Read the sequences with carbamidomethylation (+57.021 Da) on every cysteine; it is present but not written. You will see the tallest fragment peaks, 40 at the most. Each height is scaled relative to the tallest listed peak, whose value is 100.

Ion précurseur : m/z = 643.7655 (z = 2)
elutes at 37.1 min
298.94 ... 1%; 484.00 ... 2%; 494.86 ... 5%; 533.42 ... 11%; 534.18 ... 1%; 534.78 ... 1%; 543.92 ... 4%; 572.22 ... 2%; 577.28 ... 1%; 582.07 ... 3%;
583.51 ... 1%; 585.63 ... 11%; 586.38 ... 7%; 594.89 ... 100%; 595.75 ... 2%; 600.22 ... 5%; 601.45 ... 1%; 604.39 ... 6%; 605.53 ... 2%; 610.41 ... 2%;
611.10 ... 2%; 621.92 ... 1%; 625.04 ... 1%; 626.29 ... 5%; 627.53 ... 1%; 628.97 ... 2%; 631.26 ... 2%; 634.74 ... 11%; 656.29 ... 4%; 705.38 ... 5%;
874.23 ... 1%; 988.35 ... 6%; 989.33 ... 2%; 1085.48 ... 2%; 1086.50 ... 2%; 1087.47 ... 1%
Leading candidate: MS(+79.97)PGETAPFNR (90%)
Modified residues: phosphorylation on S2; Formula: C51H80N15O20PS; Explained intensity: 75%; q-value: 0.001; Residues the ladder does not order: M1-S2, P3-E5, P8-R11
Annotated peaks: 533.42 [y4+] | 604.39 [y5+] | 705.38 [y6+] | 988.35 [y9+] | 494.86 [y9++] | 582.07 [b5+] | 586.38 [y5-H2O+] | 656.29 [b7-H3PO4+] | 594.89 [precursor-H3PO4++] | 634.74 [precursor-H2O++] | 605.53 [y5+ 13C] | 989.33 [y9+ 13C]

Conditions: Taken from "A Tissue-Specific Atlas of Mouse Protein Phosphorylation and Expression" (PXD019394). The biological material was derived from Mus musculus. Experimental condition: run type: fraction series; material: testis; extract: phosphopeptides, SCX-IMAC enrichment; fraction: 4. The sample was digested using trypsin. Which instrument and fragmentation? LTQ Orbitrap and CID. MS2 resolution: low (0.5 m/z tolerance).